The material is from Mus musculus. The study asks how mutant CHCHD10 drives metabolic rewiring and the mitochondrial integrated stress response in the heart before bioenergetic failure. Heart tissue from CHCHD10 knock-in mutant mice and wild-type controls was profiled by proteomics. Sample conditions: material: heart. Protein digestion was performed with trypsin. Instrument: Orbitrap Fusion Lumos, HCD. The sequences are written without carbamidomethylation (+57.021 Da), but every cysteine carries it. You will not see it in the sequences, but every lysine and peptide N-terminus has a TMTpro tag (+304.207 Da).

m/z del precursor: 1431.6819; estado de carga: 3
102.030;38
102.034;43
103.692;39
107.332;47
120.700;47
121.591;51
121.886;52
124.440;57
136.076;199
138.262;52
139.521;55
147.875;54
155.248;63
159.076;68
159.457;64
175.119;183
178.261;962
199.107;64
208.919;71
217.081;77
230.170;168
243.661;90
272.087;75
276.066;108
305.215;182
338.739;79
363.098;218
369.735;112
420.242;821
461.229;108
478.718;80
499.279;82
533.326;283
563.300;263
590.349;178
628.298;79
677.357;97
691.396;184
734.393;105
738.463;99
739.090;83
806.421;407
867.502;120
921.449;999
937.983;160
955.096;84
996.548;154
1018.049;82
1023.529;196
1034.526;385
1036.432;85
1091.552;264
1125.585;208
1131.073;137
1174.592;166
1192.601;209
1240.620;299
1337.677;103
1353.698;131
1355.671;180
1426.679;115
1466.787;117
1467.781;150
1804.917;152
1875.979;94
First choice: DLGTDDLGTYSCDVTDTDGIASSYLIDEEEMKR
Estimated probability: 0.99
Mods: only the fixed ones
Share of listed intensity explained: 66%
Bonds covered: 20 of 32
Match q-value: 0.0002
Protein match: Myomesin-1 (Myom1, Q62234)
Residues: 1181-1213
Protein's organism: Mus musculus
Measured neutral mass: 4292.024 Da
Stretches of unproven order: S11-D16, T17-I20, A21-Y24, M31-K32
Marked peaks:
  136.08 Y immonium
  159.08 internal GT
  175.12 y1
  217.08 internal TD
  276.07 internal CD
  305.22 cleaved tag
  363.10 internal SCD
  369.74 y3++
  420.24 b1
  533.33 b2
  563.30 y6++
  590.35 b3
  677.36 y8++
  691.40 b4
  738.46 y3
  806.42 b5
  867.50 y4
  921.45 b6
  937.98 y13++
  996.55 y5
  1034.53 b7
  1091.55 b8
  1125.59 y6
  1131.07 y17++
  1174.59 b9-H2O
  1192.60 b9
  1240.62 y7
  1353.70 y8
  1355.67 b10
  1466.79 y9
  1467.78 y9 13C